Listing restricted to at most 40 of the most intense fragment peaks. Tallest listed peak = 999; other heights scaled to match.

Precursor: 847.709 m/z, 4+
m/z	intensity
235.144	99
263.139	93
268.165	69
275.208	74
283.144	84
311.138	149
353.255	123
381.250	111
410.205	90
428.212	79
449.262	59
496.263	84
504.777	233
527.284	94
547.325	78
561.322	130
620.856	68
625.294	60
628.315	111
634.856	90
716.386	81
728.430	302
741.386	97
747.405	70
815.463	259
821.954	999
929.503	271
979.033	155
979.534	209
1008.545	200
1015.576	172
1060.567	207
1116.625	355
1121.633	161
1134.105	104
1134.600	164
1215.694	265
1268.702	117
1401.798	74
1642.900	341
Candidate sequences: {"IGPIKNEQQLFYVSQPGSSVVTSLSPGEAVKK": "90%"}
Calculated monoisotopic mass: 3386.8086 Da
Source protein: Double-strand break repair protein MRE11 (Mre11, Q61216)
Residues: 251-282
Observed mass: 3386.807 Da
Order not shown by the fragments: I1-P3, K5-Q9, S14-Q15, P16-S18, S19-V20, S23-L24, P26-V30
Peak annotations: 235.144 is YV-CO internal; 263.139 is YV internal; 268.165 is b3; 275.208 is y2; 283.144 is FY-CO internal; 311.138 is FY internal; 353.255 is a4; 381.250 is b4; 410.205 is FYV internal; 428.212 is PGSSV internal; 496.263 is b9-NH3²⁺; 504.777 is b9²⁺; 527.284 is PGSSVV internal; 561.322 is b10²⁺; 634.856 is b11²⁺; 716.386 is b12²⁺; 728.430 is y7; 815.463 is y8; 821.954 is y17²⁺; 929.503 is y19²⁺; 979.033 is y20²⁺; 979.534 is y20²⁺ M+1; 1008.545 is b9; 1015.576 is y10; 1060.567 is y21²⁺; 1116.625 is y11; 1121.633 is b10; 1134.105 is y22²⁺; 1134.600 is y22²⁺ M+1; 1215.694 is y12; 1268.702 is b11; 1401.798 is y14; 1642.900 is y17

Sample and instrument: Species sampled: Mus musculus. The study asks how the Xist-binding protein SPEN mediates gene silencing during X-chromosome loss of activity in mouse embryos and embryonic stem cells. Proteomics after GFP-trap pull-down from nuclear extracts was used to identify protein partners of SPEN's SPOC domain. Cleaved with trypsin. MS instrument: Q Exactive HF-X | fragmentation: HCD.